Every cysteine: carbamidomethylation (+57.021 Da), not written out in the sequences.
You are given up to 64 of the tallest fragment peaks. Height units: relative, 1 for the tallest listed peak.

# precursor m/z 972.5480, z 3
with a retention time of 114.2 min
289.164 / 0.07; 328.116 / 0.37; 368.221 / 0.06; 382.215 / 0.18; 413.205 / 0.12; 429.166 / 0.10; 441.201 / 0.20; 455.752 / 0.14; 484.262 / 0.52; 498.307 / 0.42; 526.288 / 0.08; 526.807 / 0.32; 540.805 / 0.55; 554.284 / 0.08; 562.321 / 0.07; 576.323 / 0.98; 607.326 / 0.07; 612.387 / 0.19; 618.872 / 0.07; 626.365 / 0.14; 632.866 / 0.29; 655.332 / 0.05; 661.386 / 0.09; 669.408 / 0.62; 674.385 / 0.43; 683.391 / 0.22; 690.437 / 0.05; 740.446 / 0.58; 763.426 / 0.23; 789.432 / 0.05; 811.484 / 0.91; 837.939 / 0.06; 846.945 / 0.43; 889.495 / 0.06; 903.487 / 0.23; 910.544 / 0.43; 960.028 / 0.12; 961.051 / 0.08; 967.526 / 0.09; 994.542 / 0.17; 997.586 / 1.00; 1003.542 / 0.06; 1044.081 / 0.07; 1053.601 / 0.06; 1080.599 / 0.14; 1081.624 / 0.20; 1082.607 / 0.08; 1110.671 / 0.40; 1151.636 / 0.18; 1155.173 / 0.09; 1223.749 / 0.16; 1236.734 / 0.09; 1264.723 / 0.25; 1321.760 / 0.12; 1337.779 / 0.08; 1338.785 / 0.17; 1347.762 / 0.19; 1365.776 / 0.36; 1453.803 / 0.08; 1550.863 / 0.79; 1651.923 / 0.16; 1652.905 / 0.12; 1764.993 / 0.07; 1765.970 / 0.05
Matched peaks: 289.164 [y2], 612.387 [y5], 669.408 [y6], 740.446 [y7], 811.484 [y8], 997.586 [y10], 1110.671 [y11], 1223.749 [y12], 1338.785 [y13], 1453.803 [y14], 1550.863 [y15], 1651.923 [y16], 1764.993 [y17], 498.307 [b4], 626.365 [b5], 763.426 [b6], 382.215 [b6++], 455.752 [b7++], 967.526 [b8], 484.262 [b8++], 1080.599 [b9], 540.805 [b9++], 1151.636 [b10], 576.323 [b10++], 1264.723 [b11], 632.866 [b11++], 1365.776 [b12], 683.391 [b12++], 789.432 [b14++], 846.945 [b15++], 903.487 [b16++], 960.028 [b17++], 1003.542 [b18++], 1321.760 [y13-NH3], 661.386 [y13-NH3++], 1347.762 [b12-H2O], 674.385 [b12-H2O++], 837.939 [b15-H2O++], 994.542 [b18-H2O++], 1044.081 [b19-H2O++], 1236.734 [a11], 1337.779 [a12], 328.116 [internal-PDD], 429.166 [internal-TPDD], 441.201 [internal-PDDL], 554.284 [internal-PDDLL]
Likeliest peptide: RLLDQHFGLALTPDDLLSVAAGPLLNR
Probability correct: 99%
PTMs: none; Elemental formula: C131H215N37O38; Mass error: +6.6 ppm; Backbone bonds with an ion: 20 of 26; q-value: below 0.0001; Stretches of unproven order: R1-D4, P23-L25, N26-R27

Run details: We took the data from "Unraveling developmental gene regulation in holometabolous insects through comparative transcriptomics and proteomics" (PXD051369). Sampled organism(s): Bombyx mori. Conditions of this sample: material: whole animal; time: egg, freshly laid (white); stage: egg. Proteolytic enzyme: trypsin. How were the spectra acquired? On Orbitrap Exploris 480, using HCD.